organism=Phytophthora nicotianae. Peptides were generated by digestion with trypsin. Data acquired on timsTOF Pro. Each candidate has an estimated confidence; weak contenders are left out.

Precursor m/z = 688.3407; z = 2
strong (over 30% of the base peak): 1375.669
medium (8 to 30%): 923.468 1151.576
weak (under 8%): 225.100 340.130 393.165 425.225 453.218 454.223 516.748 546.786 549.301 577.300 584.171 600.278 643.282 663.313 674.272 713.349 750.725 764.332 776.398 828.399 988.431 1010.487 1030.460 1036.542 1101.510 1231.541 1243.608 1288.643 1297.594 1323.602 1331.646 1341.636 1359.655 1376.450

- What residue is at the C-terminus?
  K, that is, lysine.

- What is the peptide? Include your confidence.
  - SHDLFLDC[Carbamidomethyl]IQK: very strong, 99%

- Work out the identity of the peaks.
  y5 at 663.313, y6 +L at 776.398, y7 +F at 923.468, y8 +L at 1036.542, y9 +D at 1151.576, y10 +H at 1288.643, b2 +SH at 225.100, b3 +D at 340.130, b4 +L at 453.218, b5 +F at 600.278, b6 +L at 713.349, b7 +D at 828.399, b8 +C[Carbamidomethyl] at 988.431, b9 +I at 1101.510, prec at 1375.669

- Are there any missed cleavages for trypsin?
  Missed cleavages: none.